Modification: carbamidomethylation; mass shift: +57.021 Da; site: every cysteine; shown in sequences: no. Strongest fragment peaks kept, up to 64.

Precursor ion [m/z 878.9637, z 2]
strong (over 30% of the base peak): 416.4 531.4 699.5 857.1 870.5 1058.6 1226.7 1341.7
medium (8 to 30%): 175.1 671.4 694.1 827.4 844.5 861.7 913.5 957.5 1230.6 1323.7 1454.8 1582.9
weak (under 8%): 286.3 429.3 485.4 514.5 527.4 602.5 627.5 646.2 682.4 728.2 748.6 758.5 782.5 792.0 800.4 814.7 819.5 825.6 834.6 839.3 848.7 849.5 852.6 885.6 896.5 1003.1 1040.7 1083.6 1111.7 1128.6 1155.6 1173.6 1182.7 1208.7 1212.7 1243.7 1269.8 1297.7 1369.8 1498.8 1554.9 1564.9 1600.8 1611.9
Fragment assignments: 175.1 [y1+], 416.4 [y3+], 531.4 [y4+], 646.2 [y5+], 844.5 [y7+], 957.5 [y8+], 1058.6 [y9+], 1173.6 [y10+], 1230.6 [y11+], 694.1 [y12++], 758.5 [y13++], 527.4 [b4+], 699.5 [b6+], 800.4 [b7+], 913.5 [b8+], 1111.7 [b10+], 1226.7 [b11+], 1341.7 [b12+], 1454.8 [b13+], 1582.9 [b14+], 792.0 [b14++], 286.3 [y2-NH3+], 827.4 [y7-NH3+], 1040.7 [y9-H2O+], 1155.6 [y10-H2O+], 1212.7 [y11-H2O+], 1369.8 [y12-NH3+], 1498.8 [y13-NH3+], 1611.9 [y14-NH3+], 682.4 [b6-NH3+], 782.5 [b7-H2O+], 896.5 [b8-NH3+], 1208.7 [b11-H2O+], 1323.7 [b12-H2O+], 1564.9 [b14-H2O+], 671.4 [a6+], 885.6 [a8+], 1083.6 [a10+], 1554.9 [a14+]
Sequence: KLERGDTLPTDDIQR
Match confidence: high, 99%
Alternatives: none close
PTMs: none
Theoretical neutral mass: 1755.9115 Da
Precursor mass error: +0.8 ppm
Explained intensity: 71%
Cleavages seen: 12 of 14
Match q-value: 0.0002
Precursor neutral mass: 1755.913 Da
Order not fixed by the main ion series: K1-L2, P9-T10

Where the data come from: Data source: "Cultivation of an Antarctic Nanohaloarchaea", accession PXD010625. The study cultivates the Antarctic nanohaloarchaeon Candidatus Nanohaloarchaeum antarcticus and shows it depends on the haloarchaeal host Halorubrum lacusprofundi. Proteomics of an enrichment co-culture rich in the nanohaloarchaeon assessed its metabolic pathways and the very large SPEARE protein. Protein from one culture was separated by gel electrophoresis into molecular-weight slices, and each slice was analysed. Sample details: run type: fraction series; organism: Candidatus Nanohaloarchaeum antarcticus with Halorubrum lacusprofundi (enrichment co-culture); material: cells (whole cell protein extract); extract: SDS-PAGE gel slice, in-gel trypsin digest; fraction: gel slice below 52 kDa. For digestion, trypsin was used. Data acquired on Orbitrap Fusion Lumos. Fragment tolerance: 0.5 m/z.